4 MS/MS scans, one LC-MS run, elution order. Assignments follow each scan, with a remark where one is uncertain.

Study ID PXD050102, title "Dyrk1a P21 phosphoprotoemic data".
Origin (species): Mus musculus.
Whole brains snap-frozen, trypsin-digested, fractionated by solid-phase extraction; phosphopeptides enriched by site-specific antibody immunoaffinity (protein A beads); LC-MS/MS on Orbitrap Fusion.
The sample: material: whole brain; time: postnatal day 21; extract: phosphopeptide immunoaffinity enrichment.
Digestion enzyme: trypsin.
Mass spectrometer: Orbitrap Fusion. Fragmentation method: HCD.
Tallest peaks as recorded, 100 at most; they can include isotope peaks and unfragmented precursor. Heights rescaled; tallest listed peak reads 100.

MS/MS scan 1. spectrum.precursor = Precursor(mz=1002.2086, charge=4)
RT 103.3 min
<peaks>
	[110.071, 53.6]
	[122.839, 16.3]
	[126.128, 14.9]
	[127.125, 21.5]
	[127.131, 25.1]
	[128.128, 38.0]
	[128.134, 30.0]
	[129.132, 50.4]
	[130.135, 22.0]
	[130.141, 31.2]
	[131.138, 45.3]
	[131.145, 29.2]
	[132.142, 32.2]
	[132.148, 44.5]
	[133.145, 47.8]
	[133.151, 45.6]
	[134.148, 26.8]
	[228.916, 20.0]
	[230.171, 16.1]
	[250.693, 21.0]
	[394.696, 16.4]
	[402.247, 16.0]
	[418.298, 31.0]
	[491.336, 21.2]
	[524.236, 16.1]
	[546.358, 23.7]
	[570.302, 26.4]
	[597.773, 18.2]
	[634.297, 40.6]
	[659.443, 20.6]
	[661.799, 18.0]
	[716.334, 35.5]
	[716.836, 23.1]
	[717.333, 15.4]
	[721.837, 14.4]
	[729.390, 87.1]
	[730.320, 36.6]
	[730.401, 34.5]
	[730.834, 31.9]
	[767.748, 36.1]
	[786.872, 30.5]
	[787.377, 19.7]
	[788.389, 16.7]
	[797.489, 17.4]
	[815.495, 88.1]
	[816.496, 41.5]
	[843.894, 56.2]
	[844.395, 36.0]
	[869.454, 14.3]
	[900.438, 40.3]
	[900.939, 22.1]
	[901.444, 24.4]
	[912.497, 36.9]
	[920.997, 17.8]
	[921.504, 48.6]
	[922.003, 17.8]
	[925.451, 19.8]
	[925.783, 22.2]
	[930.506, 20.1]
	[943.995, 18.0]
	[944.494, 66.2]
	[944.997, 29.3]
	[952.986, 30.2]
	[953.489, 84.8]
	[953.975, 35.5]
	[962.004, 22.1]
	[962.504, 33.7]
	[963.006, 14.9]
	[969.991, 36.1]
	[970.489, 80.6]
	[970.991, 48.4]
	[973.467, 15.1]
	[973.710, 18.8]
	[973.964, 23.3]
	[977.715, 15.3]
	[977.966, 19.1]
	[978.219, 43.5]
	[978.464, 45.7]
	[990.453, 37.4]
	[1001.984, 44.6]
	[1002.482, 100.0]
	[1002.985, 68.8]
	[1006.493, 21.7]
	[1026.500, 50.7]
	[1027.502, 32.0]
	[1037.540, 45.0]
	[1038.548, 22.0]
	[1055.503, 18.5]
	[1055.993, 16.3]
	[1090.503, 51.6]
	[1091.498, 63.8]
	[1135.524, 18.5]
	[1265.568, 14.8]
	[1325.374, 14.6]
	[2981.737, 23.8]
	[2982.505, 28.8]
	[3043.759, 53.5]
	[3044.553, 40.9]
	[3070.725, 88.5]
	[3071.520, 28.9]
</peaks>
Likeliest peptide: (tmtpro)-SGHSDSN(deam)GFAGHINLPDLVQQS(ph)HSPAGT(ph)PTEGLGR
Conf.: fairly high
Molecular formula: C157[13C]7H256N48[15N]2O63P2; Error: +0.9 ppm
Ion assignments: 110.071 immonium H, 126.128 tag reporter, 127.125 tag reporter, 127.131 tag reporter, 128.128 tag reporter, 128.134 tag reporter, 129.132 tag reporter, 130.135 tag reporter, 130.141 tag reporter, 131.138 tag reporter, 131.145 tag reporter, 132.142 tag reporter, 132.148 tag reporter, 133.145 tag reporter, 133.151 tag reporter, 134.148 tag reporter, 394.696 b5++, 402.247 y4, 524.236 b8++, 597.773 b9++, 661.799 b11++, 729.390 y7, 730.320 b12++, 786.872 b13++, 787.377 b13++ iso1, 843.894 b14++, 844.395 b14++ iso1, 869.454 y9-H3PO4, 900.438 b15++, 900.939 b15++ iso1, 901.444 b15++ iso2, 977.715 parent-H3PO4++++, 977.966 parent-H3PO4++++ iso1, 978.219 parent-H3PO4++++ iso2, 978.464 parent-H3PO4++++ iso3, 990.453 b7, 1006.493 b17++, 1037.540 y11-H3PO4, 1038.548 y11-H3PO4 iso1, 1135.524 y11, 1265.568 b10

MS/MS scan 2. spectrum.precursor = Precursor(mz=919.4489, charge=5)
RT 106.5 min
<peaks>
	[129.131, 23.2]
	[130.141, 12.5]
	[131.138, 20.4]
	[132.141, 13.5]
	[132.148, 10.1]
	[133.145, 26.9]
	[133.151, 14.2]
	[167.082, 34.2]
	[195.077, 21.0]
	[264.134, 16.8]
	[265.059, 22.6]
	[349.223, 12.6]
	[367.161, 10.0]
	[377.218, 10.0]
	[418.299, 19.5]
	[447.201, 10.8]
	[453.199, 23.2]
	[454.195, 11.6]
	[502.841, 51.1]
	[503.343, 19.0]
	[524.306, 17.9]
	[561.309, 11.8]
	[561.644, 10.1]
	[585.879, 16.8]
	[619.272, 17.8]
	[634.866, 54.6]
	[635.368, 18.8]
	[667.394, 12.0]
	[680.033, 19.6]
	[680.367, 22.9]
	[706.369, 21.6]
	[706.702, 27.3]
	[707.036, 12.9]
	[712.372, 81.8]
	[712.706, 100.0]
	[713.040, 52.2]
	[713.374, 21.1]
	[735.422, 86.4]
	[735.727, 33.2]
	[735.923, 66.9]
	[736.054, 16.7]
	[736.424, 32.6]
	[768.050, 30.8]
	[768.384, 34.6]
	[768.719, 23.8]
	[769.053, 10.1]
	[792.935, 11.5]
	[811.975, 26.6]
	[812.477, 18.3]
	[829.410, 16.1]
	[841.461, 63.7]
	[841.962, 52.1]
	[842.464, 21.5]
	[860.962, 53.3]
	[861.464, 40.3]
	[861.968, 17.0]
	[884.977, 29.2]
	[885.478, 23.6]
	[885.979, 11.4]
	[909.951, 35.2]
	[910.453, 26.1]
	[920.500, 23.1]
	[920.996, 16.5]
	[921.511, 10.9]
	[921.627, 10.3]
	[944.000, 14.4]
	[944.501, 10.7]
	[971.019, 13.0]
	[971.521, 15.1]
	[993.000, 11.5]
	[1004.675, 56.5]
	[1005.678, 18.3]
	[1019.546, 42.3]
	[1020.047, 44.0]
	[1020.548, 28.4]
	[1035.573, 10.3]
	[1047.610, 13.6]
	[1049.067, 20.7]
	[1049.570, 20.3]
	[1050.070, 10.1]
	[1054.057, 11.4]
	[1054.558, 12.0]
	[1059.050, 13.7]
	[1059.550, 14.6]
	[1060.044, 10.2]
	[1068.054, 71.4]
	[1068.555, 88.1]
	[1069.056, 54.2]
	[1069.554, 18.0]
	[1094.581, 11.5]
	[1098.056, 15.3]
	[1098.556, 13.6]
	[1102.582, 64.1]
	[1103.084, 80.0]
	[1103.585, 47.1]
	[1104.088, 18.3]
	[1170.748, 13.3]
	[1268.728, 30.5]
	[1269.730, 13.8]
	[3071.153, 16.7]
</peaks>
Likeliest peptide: (tmtpro)-IAK(tmtpro)T(ph)PS(ph)PPEEPS(ph)PLPSPTAS(ph)PNHTLAPASPAPVRPR
Conf.: very low
Other contenders: (tmtpro)-IAK(tmtpro)T(ph)PS(ph)PPEEPSPLPS(ph)PTAS(ph)PNHTLAPASPAPVRPR (very low); (tmtpro)-IAK(tmtpro)T(ph)PS(ph)PPEEPS(ph)PLPS(ph)PTASPNHTLAPASPAPVRPR (very low)
Positional isomers that this scan does not fully resolve.
Ion assignments for the leading candidate: 129.131 tag reporter, 130.141 tag reporter, 131.138 tag reporter, 132.141 tag reporter, 132.148 tag reporter, 133.145 tag reporter, 133.151 tag reporter, 418.299 b1, 453.199 int. PPEE, 502.841 b4-H3PO4++, 503.343 b4-H3PO4++ iso1, 524.306 y10++, 634.866 b6-H3PO4++, 635.368 b6-H3PO4++ iso1, 735.422 y14++, 735.923 y14++ iso1, 736.424 y14++ iso2, 860.962 b10-H3PO4++, 861.464 b10-H3PO4++ iso1, 861.968 b10-H3PO4++ iso2, 909.951 b10++, 910.453 b10++ iso1, 1004.675 b4-H3PO4, 1005.678 b4-H3PO4 iso1, 1047.610 y10, 1098.056 b14-H3PO4++, 1098.556 b14-H3PO4++ iso1, 1268.728 b6-H3PO4, 1269.730 b6-H3PO4 iso1

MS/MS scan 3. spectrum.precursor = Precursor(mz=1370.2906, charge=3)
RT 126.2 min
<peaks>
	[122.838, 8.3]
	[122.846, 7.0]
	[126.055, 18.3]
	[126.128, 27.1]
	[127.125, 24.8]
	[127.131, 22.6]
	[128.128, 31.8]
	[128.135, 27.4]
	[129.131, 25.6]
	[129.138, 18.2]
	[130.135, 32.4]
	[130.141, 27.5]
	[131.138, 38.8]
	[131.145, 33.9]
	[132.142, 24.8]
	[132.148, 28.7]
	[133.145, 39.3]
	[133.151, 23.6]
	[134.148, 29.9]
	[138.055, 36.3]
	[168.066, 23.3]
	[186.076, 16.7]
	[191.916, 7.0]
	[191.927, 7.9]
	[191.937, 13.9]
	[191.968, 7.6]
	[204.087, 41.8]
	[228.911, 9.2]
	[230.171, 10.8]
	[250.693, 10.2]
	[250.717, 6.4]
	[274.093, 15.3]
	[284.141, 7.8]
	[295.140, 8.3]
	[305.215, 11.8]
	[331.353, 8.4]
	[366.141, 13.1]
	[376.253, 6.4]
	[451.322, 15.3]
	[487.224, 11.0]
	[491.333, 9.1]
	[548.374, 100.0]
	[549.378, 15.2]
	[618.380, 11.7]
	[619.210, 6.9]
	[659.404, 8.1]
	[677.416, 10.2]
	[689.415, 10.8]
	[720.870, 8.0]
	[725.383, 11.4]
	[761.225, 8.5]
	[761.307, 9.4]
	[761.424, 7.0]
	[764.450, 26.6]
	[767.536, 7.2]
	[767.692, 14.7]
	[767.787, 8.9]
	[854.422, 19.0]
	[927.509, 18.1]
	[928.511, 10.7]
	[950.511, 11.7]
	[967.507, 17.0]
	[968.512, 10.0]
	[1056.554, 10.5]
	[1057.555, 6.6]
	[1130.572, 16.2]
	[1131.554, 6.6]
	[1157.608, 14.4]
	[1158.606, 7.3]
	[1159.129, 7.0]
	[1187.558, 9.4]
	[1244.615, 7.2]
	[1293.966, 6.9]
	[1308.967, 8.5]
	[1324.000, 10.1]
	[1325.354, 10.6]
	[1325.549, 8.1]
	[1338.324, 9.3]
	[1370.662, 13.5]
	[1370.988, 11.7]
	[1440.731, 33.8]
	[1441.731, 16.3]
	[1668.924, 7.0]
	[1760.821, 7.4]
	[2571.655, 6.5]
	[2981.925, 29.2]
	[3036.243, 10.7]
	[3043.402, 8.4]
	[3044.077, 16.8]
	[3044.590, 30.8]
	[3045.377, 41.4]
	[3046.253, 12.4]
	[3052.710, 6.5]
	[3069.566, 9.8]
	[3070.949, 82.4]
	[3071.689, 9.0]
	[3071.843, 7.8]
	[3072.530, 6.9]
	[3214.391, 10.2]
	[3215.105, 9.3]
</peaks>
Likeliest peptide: (tmtpro)-SEGFELYNNSAQNGSPES(ph)PQM(ox)PWTEYSEPK(tmtpro) at M+1
Conf.: very low
Other contenders: (tmtpro)-SEGFELYNNSAQNGS(ph)PESPQM(ox)PWTEYSEPK(tmtpro) at M+1 (very low); (tmtpro)-SEGFELYNNS(ph)AQNGSPESPQM(ox)PWTEYSEPK(tmtpro) at M+1 (very low); (tmtpro)-SEGFELYNNS(ph)AQN(deam)GSPESPQM(ox)PWTEYSEPK(tmtpro) (very low)
Ion assignments for the leading candidate: 126.128 tag reporter, 127.125 tag reporter, 127.131 tag reporter, 128.128 tag reporter, 128.135 tag reporter, 129.131 tag reporter, 129.138 tag reporter, 130.135 tag reporter, 130.141 tag reporter, 131.138 tag reporter, 131.145 tag reporter, 132.142 tag reporter, 132.148 tag reporter, 133.145 tag reporter, 133.151 tag reporter, 134.148 tag reporter, 305.215 tag ion, 451.322 y1, 548.374 y2, 549.378 y2 iso1, 619.210 int. PES(ph)PQ, 659.404 y3-H2O, 677.416 y3, 720.870 y9++, 725.383 b4, 764.450 y4, 854.422 b5, 927.509 y5, 928.511 y5 iso1, 967.507 b6, 968.512 b6 iso1, 1056.554 y6, 1057.555 y6 iso1, 1130.572 b7, 1157.608 y7, 1158.606 y7 iso1, 1244.615 b8, 1440.731 y9, 1441.731 y9 iso1, 3043.402 y24-H3PO4

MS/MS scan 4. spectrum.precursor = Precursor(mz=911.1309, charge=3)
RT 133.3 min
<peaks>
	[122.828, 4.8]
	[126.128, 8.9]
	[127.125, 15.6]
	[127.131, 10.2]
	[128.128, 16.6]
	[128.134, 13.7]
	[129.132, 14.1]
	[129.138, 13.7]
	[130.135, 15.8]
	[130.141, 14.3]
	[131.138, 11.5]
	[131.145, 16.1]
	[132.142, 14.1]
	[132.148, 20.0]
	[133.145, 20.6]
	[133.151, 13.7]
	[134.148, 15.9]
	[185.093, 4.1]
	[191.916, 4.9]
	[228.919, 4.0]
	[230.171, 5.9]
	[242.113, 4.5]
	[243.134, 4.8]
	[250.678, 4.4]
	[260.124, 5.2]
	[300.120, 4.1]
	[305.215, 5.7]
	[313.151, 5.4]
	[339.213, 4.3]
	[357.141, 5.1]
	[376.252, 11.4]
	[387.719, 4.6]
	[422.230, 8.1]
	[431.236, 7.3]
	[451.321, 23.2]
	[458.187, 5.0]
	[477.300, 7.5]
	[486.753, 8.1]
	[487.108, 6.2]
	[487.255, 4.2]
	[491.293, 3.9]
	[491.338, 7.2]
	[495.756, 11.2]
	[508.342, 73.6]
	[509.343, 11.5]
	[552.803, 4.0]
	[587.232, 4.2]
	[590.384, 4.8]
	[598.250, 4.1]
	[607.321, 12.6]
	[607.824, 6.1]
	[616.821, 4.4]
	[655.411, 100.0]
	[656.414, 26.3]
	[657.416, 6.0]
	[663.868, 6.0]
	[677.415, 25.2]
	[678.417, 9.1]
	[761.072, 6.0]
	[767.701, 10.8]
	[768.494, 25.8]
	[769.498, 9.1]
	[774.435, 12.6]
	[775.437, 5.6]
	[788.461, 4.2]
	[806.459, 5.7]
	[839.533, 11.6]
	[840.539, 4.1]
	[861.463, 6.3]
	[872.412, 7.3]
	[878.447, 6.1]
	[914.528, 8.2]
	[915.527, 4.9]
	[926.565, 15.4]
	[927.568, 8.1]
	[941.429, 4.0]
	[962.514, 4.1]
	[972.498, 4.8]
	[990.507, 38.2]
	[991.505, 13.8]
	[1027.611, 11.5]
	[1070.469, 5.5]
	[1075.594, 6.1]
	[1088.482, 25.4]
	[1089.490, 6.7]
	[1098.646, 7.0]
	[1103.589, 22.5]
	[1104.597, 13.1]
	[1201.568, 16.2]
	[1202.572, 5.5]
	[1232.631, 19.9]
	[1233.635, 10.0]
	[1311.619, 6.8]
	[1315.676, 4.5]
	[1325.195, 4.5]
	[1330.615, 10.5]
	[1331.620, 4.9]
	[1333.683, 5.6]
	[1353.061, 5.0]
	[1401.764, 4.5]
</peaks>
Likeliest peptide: (tmtpro)-ATLS(ph)DSEIETNSATSAIFGK(tmtpro) at M+1
Conf.: low
Other contenders: (tmtpro)-ATLSDS(ph)EIETN(deam)SATSAIFGK(tmtpro) (low)
Ion assignments for the leading candidate: 126.128 tag reporter, 127.125 tag reporter, 127.131 tag reporter, 128.128 tag reporter, 128.134 tag reporter, 129.132 tag reporter, 129.138 tag reporter, 130.135 tag reporter, 130.141 tag reporter, 131.138 tag reporter, 131.145 tag reporter, 132.142 tag reporter, 132.148 tag reporter, 133.145 tag reporter, 133.151 tag reporter, 134.148 tag reporter, 242.113 int. SAT-H2O, 243.134 int. EI, 260.124 int. SAT, 305.215 tag ion, 376.252 b1, 451.321 y1, 477.300 b2, 508.342 y2, 509.343 y2 iso1, 590.384 b3, 655.411 y3, 656.414 y3 iso1, 657.416 y3 iso2, 768.494 y4, 769.498 y4 iso1, 774.435 b5-H3PO4, 775.437 b5-H3PO4 iso1, 839.533 y5, 840.539 y5 iso1, 861.463 b6-H3PO4, 872.412 b5, 926.565 y6, 927.568 y6 iso1, 941.429 b6-H2O, 990.507 b7-H3PO4, 991.505 b7-H3PO4 iso1, 1027.611 y7, 1070.469 b7-H2O, 1088.482 b7, 1089.490 b7 iso1, 1098.646 y8, 1103.589 b8-H3PO4, 1104.597 b8-H3PO4 iso1, 1201.568 b8, 1202.572 b8 iso1, 1232.631 b9-H3PO4, 1233.635 b9-H3PO4 iso1, 1330.615 b9, 1331.620 b9 iso1, 1333.683 b10-H3PO4